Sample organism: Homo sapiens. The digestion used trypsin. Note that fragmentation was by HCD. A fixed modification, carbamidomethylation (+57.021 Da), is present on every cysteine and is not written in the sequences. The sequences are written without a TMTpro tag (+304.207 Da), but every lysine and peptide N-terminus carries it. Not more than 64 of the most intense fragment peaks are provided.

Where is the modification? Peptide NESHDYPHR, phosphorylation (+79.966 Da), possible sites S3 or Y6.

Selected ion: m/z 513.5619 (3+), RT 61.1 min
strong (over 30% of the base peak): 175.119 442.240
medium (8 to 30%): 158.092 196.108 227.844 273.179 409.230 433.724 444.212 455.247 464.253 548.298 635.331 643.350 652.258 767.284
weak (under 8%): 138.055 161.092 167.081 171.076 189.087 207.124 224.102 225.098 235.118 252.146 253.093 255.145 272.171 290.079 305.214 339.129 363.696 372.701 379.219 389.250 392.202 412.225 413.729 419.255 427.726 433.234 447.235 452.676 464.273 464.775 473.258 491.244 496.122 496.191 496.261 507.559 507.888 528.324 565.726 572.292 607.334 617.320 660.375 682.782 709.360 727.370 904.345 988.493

Y6, not S3, is consistent with b3 at 635.331, y4 at 652.258 and y5 at 767.284. The site turns out to be Y6: NESHDY[Phospho]PHR.

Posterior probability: 99%
Interpreted peaks:
- y1, 175.119
- y3, 409.230
- y4, 652.258
- y5, 767.284
- y6, 904.345
- y6(2+), 452.676
- y7(2+), 496.191
- b1, 419.255
- b2, 548.298
- b3, 635.331
- b5(2+), 444.212
- b6(2+), 565.726
- b8(2+), 682.782
- y1-NH3, 158.092
- y3-NH3, 392.202
- b3-H2O, 617.320
- a3, 607.334
- prec-H2O(3+), 507.559
- prec-NH3(3+), 507.888
- internal HDY[Phospho], 496.122
- tag ion, 305.214